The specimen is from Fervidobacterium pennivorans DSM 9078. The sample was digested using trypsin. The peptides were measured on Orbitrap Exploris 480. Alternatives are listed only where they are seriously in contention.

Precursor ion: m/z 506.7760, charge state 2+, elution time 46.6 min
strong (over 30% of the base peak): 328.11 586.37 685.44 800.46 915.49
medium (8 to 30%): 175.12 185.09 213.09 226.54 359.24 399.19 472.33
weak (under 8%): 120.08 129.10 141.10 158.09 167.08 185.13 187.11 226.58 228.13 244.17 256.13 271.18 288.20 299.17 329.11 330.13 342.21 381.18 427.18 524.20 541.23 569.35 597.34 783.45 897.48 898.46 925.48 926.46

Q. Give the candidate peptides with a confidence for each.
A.
1) PDDVNLALR (confidence 99%)

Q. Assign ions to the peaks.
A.
y1	175.12
y2	288.20
y3	359.24
y4	472.33
y5	586.37
y6	685.44
y7	800.46
y8	915.49
b2	213.09
b3	328.11
b4	427.18
b5	541.23
y1-NH3	158.09
y2-NH3	271.18
y3-NH3	342.21
y5-NH3	569.35
y8-H2O	897.48
y8-NH3	898.46
b5-NH3	524.20
a2	185.09
a4	399.19
LA internal	185.13
NL internal	228.13
NLA internal	299.17
DDV internal	330.13

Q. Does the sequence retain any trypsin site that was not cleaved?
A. None were missed.

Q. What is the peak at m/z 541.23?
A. m/z 541.23 is b5: the first 5 residues (PDDVN), charge 1+.